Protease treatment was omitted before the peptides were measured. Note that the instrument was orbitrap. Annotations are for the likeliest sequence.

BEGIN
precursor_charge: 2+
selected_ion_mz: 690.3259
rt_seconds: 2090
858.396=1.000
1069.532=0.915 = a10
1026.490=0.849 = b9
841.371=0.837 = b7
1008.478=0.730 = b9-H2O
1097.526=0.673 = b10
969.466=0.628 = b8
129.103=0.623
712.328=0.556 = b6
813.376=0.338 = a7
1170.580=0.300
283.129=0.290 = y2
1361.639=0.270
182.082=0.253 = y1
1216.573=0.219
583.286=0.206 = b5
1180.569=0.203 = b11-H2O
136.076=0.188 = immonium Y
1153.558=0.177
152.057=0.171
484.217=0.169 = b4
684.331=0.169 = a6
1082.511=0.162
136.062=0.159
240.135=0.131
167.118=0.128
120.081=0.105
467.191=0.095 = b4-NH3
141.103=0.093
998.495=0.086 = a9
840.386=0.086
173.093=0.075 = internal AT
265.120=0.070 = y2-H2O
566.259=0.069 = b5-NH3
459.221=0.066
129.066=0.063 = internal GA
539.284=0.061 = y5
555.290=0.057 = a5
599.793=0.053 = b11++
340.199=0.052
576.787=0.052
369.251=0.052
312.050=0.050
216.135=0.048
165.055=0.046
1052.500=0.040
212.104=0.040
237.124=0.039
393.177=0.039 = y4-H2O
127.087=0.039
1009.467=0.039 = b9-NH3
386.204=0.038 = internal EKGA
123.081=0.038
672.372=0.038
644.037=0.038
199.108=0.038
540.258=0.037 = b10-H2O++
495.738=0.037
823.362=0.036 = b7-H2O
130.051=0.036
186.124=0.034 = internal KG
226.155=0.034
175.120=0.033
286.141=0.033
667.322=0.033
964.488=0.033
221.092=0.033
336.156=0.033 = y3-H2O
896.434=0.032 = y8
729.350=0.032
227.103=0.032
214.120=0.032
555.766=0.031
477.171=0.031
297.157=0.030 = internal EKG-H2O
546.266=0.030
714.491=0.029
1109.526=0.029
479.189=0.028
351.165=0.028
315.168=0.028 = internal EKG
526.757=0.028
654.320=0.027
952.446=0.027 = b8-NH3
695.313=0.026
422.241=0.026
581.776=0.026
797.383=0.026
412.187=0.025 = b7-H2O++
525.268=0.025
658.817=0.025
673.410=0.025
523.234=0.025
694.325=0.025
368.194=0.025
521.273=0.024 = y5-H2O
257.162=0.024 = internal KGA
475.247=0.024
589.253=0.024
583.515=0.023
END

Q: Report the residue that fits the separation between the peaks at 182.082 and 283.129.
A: The residue matching the gap of 101.047 is threonine (T), residue mass 101.048.

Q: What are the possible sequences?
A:
1. [Gln->pyro-Glu]-QSERVEEKGATY (near certain)

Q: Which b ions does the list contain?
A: b4, b5, b6, b7, b8, b9, b10 and b11.

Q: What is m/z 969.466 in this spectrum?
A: At m/z 969.466 the ion is b8, which denotes the first 8 residues (QSERVEEK), charge 1+.

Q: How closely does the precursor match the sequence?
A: The m/z should be 690.3255 in theory, so the error is +0.6 ppm.